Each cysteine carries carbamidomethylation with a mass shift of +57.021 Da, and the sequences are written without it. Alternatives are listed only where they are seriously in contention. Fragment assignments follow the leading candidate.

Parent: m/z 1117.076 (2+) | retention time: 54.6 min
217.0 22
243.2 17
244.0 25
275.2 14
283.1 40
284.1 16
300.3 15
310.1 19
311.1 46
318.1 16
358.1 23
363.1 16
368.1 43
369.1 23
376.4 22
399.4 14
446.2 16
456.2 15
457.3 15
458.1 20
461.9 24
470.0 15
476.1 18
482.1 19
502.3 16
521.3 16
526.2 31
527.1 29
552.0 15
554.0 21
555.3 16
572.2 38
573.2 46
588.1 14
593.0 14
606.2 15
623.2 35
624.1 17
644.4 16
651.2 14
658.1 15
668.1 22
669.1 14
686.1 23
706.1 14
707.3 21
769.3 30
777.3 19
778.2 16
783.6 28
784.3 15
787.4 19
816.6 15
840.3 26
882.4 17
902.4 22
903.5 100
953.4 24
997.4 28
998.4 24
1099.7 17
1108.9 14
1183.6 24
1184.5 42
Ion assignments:
y2	275.2
a2	283.1
b2	311.1
b3	368.1
y4	502.3
a4	526.2
b5-NH3	651.2
y6	777.3
y14²⁺	783.6
y8	997.4
y10	1183.6
Top hit: FYGWNPATLSVGYFQNIKK
Estimated confidence: secure, 99%
PTMs: none | Elemental formula: C108H153N25O27 | Matched intensity: 21% | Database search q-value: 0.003 | Protein: Octanoyltransferase LipM (lipM, P54511) | Position in protein: 41-59 | Species: Bacillus subtilis | Precursor neutral mass: 2232.137 Da | Order taken from the database: F1-Y2, W4-N5, P6-L9, S10-V11, G12-Y13, F14-Q15, N16-I17

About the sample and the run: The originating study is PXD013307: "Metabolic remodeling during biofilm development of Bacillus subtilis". The sample derives from Bacillus subtilis subsp. subtilis NCIB 3610 = ATCC 6051 = DSM 10. Recorded for this sample: strain: NCIB 3610; material: pellicle biofilm cells; time: 28 h. The protease here was trypsin. Fragmentation technique: HCD. Fragment tolerance: 0.5 m/z.